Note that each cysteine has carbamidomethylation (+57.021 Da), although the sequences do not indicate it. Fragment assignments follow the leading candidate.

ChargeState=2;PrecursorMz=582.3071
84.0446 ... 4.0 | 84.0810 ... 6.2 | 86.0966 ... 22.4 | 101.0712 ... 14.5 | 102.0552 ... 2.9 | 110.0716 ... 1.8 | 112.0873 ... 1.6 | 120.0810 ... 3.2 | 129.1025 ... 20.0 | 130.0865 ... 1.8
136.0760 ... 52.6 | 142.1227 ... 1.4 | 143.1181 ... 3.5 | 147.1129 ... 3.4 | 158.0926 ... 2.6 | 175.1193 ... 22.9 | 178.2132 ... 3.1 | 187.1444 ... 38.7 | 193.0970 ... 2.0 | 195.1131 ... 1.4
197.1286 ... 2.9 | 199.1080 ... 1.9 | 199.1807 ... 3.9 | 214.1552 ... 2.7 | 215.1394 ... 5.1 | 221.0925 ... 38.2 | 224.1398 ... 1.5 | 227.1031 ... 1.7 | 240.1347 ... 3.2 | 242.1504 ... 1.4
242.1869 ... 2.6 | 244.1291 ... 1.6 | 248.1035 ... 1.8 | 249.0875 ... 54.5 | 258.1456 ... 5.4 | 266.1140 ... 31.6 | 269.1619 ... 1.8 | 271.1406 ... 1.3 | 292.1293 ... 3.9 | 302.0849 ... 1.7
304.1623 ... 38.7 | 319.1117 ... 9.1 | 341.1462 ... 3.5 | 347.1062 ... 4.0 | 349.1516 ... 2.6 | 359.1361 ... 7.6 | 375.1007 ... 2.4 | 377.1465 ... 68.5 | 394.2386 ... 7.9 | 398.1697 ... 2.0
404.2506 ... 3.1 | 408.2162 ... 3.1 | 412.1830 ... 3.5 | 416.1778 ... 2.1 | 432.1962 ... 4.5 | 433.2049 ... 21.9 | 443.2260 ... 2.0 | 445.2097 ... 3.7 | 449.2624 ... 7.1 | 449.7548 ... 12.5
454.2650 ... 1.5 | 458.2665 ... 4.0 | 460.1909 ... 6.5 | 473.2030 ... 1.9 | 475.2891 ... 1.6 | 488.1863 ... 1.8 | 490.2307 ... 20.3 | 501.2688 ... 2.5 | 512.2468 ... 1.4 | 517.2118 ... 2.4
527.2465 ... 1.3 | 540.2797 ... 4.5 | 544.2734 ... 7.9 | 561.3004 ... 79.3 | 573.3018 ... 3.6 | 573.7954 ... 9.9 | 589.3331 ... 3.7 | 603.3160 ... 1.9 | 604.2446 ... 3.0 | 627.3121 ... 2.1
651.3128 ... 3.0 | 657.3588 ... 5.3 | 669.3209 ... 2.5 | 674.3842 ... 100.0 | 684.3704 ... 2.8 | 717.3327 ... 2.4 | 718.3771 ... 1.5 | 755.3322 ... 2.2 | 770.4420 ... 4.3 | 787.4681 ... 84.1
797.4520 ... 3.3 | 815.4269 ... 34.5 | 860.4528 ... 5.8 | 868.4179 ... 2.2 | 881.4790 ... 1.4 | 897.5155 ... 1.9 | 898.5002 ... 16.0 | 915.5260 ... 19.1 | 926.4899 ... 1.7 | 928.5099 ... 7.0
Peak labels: no assignments
Interpretation: no reliable match

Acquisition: The sample material stems from Borreliella burgdorferi. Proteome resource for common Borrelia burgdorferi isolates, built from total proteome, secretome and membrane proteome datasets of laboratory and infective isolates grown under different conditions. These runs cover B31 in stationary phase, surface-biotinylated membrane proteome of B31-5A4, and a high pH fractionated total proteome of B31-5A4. Sample conditions: run type: fraction series; strain: B31-5A4; extract: total proteome, high pH reversed-phase fractionation; fraction: fraction 12.